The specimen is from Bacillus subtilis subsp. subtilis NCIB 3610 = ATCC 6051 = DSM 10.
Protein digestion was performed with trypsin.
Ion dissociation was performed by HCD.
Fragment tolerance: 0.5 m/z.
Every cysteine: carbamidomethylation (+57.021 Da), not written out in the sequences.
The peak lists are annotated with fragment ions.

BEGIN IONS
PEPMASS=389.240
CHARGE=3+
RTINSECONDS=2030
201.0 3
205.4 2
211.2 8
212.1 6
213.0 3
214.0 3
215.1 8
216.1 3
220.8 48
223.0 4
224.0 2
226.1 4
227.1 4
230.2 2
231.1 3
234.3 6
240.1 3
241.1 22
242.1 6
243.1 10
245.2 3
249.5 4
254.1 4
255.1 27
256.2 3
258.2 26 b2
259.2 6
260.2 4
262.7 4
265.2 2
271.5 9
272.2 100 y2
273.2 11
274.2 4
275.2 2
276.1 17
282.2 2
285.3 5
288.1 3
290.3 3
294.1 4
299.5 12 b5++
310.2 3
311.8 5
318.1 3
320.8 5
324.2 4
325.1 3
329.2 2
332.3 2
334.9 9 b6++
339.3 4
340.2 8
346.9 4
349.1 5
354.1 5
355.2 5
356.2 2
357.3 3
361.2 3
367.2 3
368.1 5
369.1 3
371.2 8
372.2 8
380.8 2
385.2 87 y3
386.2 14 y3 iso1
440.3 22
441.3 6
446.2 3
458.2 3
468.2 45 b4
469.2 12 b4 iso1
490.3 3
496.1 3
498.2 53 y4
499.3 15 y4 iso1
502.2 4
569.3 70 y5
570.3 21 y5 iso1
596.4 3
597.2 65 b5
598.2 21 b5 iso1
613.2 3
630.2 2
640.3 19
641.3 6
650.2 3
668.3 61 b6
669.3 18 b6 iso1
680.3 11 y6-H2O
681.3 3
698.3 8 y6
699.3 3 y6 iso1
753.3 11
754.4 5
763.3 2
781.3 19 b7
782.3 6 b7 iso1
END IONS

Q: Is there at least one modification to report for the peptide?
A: No reportable modification.

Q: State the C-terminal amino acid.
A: Arginine, written R.

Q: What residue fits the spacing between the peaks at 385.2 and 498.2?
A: The separation is 113.0, consistent with leucine or isoleucine (L/I) at residue mass 113.1.

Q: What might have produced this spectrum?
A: TRPIEAIIPR 99%

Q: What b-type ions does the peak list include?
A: b2, b4, b5, b6 and b7.

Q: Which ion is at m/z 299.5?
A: m/z 299.5 is assigned as b5++, that is, the first 5 residues (TRPIE), charge 2+.

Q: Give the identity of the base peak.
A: You are looking at y2 at m/z 272.2, which corresponds to the last 2 residues (PR), charge 1+.